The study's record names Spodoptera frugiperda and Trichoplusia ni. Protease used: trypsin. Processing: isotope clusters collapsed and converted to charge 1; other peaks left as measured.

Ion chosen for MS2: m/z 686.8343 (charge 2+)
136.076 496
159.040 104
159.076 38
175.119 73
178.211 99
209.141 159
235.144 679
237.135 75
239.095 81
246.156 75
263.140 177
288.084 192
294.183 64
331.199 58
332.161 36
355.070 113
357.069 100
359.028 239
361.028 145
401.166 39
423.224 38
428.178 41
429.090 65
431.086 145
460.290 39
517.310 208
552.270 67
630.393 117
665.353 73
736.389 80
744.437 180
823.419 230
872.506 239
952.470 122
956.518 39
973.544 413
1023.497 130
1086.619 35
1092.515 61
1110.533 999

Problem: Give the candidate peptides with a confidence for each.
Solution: YVSAESALEEFK (confidence 0.99)

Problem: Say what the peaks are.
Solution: y2 (294.183), y3 (423.224), y4 (552.270), y5 (665.353), y6 (736.389), y7 (823.419), y8 (952.470), y9 (1023.497), y10 (1110.533), b2 (263.140), y10-18 (1092.515), b3-18 (332.161), a2 (235.144), int(SA) (159.076), imm. Y (136.076)

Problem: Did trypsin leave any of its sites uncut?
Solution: There are none.